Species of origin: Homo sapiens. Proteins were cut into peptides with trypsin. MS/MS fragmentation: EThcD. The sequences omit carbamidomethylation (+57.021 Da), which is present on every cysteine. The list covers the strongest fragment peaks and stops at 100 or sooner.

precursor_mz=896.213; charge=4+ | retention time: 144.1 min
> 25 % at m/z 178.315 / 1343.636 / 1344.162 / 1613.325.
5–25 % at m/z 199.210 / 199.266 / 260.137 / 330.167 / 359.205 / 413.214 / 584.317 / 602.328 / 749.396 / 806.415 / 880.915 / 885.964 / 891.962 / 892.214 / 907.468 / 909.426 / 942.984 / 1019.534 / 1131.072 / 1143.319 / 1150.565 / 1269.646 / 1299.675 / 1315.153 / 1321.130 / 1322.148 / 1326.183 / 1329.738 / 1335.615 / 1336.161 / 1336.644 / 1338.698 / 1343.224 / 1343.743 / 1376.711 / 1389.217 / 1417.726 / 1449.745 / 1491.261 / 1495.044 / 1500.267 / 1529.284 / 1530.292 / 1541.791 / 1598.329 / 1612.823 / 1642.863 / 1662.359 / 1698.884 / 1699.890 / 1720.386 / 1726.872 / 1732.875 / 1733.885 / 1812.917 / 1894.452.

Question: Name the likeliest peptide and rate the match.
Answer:
1. AGNVAPGTFTLYLHPVDNQPPEILNTGFTIQEK - 0.99

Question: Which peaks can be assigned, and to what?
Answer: 260.137 c3 | 359.205 c4 | 413.214 b5 | 584.317 c7 | 602.328 z5 | 749.396 z6 | 806.415 z7 | 885.964 c17++ | 891.962 precursor-NH3++++ | 892.214 precursor-NH3++++ isotope | 907.468 z8 | 942.984 c18++ | 1131.072 z20++ | 1338.698 c25++ | 1376.711 z12 | 1389.217 c26++ | 1417.726 c27++ | 1449.745 z25++ | 1491.261 c28++ | 1500.267 z26++ | 1541.791 c29++ | 1598.329 c30++ | 1612.823 z29++ | 1662.359 c31++ | 1698.884 z15 | 1699.890 z15+H | 1726.872 c32++ | 1812.917 z16

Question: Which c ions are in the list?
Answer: c3, c4, c7, c17, c18, c25, c26, c27, c28, c29, c30, c31 and c32.

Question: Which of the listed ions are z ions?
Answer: z5, z6, z7, z8, z12, z15, z16, z20, z25, z26 and z29.